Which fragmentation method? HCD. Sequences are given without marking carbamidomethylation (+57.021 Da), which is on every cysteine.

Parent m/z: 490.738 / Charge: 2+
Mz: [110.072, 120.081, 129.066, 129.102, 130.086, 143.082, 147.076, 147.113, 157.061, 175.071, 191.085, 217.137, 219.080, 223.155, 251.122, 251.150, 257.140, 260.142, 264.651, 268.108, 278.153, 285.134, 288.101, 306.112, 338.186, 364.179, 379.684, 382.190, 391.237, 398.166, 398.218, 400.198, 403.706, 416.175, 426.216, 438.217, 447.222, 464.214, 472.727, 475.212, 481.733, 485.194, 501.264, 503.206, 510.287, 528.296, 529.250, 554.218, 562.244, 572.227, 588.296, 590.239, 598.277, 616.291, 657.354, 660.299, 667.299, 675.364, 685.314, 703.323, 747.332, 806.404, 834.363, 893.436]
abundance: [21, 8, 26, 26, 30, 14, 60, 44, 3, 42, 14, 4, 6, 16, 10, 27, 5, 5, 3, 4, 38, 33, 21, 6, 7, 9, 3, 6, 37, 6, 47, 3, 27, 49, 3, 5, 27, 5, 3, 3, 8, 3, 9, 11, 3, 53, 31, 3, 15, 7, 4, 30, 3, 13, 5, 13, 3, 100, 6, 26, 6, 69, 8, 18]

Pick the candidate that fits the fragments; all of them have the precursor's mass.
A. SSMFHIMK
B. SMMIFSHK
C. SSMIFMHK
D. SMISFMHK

A
The b and y ion matches total 16 for A, 5 for B, 10 for C and 5 for D.

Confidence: very high
Ions assigned: {"immonium H": 110.072, "immonium F": 120.081, "y1-H2O": 129.102, "y1-NH3": 130.086, "a2": 147.076, "y1": 147.113, "b2-H2O": 157.061, "b2": 175.071, "SM-CO internal": 191.085, "SM internal": 219.080, "HI-CO internal": 223.155, "HI internal": 251.150, "FH-CO internal": 257.140, "y2-H2O": 260.142, "y4++": 264.651, "y2": 278.153, "FH internal": 285.134, "b3-H2O": 288.101, "b3": 306.112, "y5++": 338.186, "HIM internal": 382.190, "y3": 391.237, "FHI internal": 398.218, "y6++": 403.706, "MFH internal": 416.175, "y7-H2O++": 438.217, "y7++": 447.222, "prec-H2O++": 481.733, "SMFH internal": 503.206, "y4-H2O": 510.287, "y4": 528.296, "a5": 562.244, "b5-H2O": 572.227, "b5": 590.239, "y5": 675.364, "b6-H2O": 685.314, "b6": 703.323, "y6": 806.404, "b7": 834.363, "y7": 893.436}